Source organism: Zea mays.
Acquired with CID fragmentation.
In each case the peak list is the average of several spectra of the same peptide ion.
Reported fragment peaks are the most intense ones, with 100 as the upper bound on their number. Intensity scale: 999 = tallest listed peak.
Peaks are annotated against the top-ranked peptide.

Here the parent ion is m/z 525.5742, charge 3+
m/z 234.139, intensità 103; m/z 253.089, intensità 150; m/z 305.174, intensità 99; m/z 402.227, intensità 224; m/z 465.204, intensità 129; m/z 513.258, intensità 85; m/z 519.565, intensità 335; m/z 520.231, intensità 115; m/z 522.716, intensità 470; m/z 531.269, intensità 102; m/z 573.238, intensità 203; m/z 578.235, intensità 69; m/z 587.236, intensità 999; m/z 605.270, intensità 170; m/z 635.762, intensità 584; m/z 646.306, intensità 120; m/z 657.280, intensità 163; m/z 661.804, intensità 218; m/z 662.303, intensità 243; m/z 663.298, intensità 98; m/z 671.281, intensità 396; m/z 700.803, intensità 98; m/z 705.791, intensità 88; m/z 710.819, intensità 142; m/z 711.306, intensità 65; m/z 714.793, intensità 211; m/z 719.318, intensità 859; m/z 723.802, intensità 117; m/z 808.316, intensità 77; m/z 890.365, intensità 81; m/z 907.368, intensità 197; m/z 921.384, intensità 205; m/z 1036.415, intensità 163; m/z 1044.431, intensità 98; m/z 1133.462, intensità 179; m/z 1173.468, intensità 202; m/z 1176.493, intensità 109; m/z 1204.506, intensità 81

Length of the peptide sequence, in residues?
A total of 13 residues.

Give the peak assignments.
234.14 -> y2 +SK, 305.17 -> y3 +A, 402.23 -> y4 +P, 531.27 -> y5 +E, 646.31 -> y6 +D, 890.37 -> y8 +ED, 605.27 -> y10^2+ +YR, 661.80 -> y11^2+ +L, 719.32 -> y12^2+ +D, 253.09 -> b2 +HD, 465.20 -> b7^2+, 1044.43 -> b8 +D, 522.72 -> b8^2+, 1173.47 -> b9 +E, 587.24 -> b9^2+, 635.76 -> b10^2+ +P, 671.28 -> b11^2+ +A, 714.79 -> b12^2+ +S, 513.26 -> y5-H2O, 710.82 -> y12-NH3^2+, 578.24 -> b9-H2O^2+, 705.79 -> b12-H2O^2+, 519.57 -> precursor-H2O^3+, 662.30 -> y11^2+ isotope

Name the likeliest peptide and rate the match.
- HDLYREDDEPASK (99%)

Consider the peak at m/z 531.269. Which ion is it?
m/z 531.269 is identified as y5, representing the last 5 residues (EPASK), charge 1+.

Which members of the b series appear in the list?
b2, b7, b8, b9, b10, b11 and b12.